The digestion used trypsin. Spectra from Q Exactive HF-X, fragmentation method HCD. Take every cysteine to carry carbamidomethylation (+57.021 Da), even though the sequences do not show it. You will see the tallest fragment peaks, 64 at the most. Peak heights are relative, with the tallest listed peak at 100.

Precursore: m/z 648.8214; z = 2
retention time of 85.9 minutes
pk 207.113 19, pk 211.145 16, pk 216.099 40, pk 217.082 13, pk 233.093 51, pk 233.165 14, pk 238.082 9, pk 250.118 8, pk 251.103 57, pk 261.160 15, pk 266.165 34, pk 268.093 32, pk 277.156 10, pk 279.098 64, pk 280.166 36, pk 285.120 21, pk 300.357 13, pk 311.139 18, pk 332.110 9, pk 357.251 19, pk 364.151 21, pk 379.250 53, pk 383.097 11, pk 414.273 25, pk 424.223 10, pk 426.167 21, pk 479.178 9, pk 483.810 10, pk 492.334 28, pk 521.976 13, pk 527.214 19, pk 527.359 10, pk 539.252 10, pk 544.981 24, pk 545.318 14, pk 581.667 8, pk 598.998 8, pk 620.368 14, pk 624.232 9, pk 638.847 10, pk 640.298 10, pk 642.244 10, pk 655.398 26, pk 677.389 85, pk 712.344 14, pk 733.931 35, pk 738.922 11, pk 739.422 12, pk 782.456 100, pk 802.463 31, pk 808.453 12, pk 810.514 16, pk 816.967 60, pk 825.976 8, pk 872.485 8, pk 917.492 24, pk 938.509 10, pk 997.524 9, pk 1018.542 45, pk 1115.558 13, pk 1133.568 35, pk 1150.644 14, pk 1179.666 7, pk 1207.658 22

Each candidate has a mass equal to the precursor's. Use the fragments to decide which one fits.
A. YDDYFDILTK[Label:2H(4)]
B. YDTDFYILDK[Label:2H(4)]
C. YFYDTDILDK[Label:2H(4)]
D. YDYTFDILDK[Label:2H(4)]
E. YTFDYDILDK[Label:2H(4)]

The answer is YDTDFYILDK[Label:2H(4)], option B. b and y ions matched: 3 for A, 10 for B, 5 for C, 6 for D and 5 for E.

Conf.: secure, 99%
Peak identities: a2 = 251.103 | y2 = 266.165 | b2 = 279.098 | internal DTD = 332.110 | internal TDF = 364.151 | y3 = 379.250 | internal FYI = 424.223 | internal DFY = 426.167 | internal DTDF = 479.178 | y4 = 492.334 | internal TDFY = 527.214 | internal DFYI = 539.252 | b5-H2O = 624.232 | b5 = 642.244 | y5 = 655.398 | y6 = 802.463 | y7 = 917.492 | y8 = 1018.542 | y9-H2O = 1115.558 | y9 = 1133.568